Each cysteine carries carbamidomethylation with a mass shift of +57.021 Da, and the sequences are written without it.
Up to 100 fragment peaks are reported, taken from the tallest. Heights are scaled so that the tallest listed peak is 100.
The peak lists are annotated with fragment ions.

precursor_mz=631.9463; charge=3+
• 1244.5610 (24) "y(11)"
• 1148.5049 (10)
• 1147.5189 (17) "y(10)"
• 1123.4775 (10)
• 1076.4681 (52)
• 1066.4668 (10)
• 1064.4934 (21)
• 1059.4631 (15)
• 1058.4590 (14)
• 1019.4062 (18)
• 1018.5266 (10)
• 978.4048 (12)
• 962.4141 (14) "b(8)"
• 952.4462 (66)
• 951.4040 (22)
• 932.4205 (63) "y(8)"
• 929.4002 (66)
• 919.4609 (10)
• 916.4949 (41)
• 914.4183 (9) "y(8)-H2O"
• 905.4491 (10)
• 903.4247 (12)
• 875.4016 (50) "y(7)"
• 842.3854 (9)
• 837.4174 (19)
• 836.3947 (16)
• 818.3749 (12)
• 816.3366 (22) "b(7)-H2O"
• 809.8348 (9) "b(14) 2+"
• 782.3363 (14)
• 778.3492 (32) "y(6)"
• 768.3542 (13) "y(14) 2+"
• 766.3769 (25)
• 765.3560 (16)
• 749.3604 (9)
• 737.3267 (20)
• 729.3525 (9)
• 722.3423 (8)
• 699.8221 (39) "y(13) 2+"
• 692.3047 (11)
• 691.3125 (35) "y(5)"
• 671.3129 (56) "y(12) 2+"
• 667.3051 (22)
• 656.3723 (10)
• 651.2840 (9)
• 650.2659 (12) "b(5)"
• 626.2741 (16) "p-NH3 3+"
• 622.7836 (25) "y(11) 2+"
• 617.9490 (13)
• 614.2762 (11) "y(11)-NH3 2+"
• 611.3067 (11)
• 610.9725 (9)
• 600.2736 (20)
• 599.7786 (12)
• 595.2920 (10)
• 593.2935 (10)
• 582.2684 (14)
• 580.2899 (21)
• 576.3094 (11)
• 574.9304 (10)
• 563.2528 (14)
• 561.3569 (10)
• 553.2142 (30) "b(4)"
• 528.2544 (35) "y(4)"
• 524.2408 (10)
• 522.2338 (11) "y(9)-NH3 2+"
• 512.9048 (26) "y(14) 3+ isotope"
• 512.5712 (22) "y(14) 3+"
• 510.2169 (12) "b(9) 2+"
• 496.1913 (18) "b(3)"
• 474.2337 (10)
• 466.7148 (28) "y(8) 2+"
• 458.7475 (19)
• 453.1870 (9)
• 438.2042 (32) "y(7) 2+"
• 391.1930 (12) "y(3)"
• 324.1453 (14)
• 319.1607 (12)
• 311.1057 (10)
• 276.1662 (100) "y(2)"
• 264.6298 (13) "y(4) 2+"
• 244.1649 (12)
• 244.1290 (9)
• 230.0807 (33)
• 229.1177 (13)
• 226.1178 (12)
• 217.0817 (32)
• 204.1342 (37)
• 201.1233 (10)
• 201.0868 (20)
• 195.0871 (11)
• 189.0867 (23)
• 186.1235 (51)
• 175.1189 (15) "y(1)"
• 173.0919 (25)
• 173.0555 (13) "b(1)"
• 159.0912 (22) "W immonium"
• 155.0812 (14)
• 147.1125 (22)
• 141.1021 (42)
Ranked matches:
- [Carbamyl]-EWHGPPSQGPSYHDTR | 0.99
Elemental formula: C82H112N26O27
Mass error: -1.0 ppm
Bonds covered: 14 of 15
Protein match: SAFB-like transcription modulator (SLTM, Q9NWH9)
Position in protein: 967-982
Species: Homo sapiens
Observed mass: 1892.817 Da

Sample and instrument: Sample: Homo sapiens. Experimental condition: strain: NB4; material: cells; medium: RPMI-1640; method: label-free nanoLC-MS/MS, Q Exactive, Top10 HCD. Digestion: trypsin. The spectra were recorded with HCD fragmentation.